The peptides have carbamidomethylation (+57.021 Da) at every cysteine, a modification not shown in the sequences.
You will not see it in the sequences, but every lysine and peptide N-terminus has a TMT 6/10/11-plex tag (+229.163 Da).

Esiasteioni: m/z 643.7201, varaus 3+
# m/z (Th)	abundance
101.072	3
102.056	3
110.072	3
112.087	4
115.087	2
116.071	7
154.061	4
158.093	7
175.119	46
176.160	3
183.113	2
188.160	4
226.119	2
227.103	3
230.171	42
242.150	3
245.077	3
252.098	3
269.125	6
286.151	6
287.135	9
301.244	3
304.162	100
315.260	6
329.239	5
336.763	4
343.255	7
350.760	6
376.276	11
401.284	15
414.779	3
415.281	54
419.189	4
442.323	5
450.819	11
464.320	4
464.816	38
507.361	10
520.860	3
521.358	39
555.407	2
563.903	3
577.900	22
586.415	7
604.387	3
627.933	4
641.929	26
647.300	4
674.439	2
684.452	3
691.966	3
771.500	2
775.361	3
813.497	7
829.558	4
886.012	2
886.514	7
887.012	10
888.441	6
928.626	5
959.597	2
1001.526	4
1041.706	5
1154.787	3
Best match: LKEVLLQVEDER
Match confidence: 0.99
Competing matches: nothing close
Modifications: only the fixed ones
Formula: C80[13C]8H151N19[15N]2O26
Explained intensity: 74%
Bonds covered: 10 of 11
Taxon: Mus musculus
Observed mass: 1928.138 Da
Ions assigned:
101.072 → Imm-Q
102.056 → Imm-E
112.087 → Imm-R-NH3
158.093 → y1-NH3
175.119 → y1
230.171 → cleaved tag
242.150 → internal LQ
245.077 → internal ED
286.151 → y2-H2O
287.135 → y2-NH3
304.162 → y2
315.260 → a1
343.255 → b1
350.760 → b2²⁺
415.281 → b3²⁺
419.189 → y3
464.816 → b4²⁺
521.358 → b5²⁺
577.900 → b6²⁺
641.929 → b7²⁺
647.300 → y5
775.361 → y6
813.497 → b10²⁺
829.558 → b3
888.441 → y7
928.626 → b4
1001.526 → y8
1041.706 → b5
1154.787 → b6

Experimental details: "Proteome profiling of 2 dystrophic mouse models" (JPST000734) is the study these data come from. This one is from Mus musculus. Digestion enzyme: trypsin. Fragmentation by HCD; spectra measured on Q Exactive.